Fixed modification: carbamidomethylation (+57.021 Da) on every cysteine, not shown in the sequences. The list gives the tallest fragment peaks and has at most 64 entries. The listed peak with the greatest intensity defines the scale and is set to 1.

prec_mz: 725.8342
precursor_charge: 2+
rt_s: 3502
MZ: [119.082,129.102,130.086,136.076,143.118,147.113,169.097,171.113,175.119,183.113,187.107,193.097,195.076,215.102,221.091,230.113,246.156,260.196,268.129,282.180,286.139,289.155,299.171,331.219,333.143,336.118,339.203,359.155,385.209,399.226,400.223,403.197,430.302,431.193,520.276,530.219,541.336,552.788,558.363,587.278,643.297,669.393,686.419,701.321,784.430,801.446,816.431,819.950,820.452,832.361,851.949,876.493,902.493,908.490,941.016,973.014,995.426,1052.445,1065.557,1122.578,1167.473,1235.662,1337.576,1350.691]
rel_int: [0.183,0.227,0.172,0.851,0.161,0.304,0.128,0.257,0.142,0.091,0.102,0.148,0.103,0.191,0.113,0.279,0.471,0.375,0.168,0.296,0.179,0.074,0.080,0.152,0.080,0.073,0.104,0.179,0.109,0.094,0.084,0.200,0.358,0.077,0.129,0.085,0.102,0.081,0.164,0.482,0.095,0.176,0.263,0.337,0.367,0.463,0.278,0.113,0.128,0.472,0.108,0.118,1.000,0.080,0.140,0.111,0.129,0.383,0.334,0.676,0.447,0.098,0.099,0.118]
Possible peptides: {"IGIDGYMNPEDAR": "high"}
Theoretical neutral mass: 1449.6558 Da; Mass error: -1.4 ppm; Intensity explained: 32%; Bonds covered: 10 of 12; Organism: Segatella baroniae; Precursor neutral mass: 1449.654 Da; Residues the ladder does not order: P9-D11
Peak labels:
| m/z | ion |
|---|---|
| 175.119 | y1 |
| 246.156 | y2 |
| 587.278 | y5 |
| 701.321 | y6 |
| 832.361 | y7 |
| 995.426 | y8 |
| 1052.445 | y9 |
| 1167.473 | y10 |
| 1337.576 | y12 |
| 171.113 | b2 |
| 399.226 | b4 |
| 143.118 | a2 |
| 286.139 | int. GID |
| 336.118 | int. DGY |
| 136.076 | immonium Y |

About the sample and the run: The material is from Segatella baroniae B14. Peptides were generated by digestion with trypsin. Spectra from Q Exactive HF, fragmentation method HCD.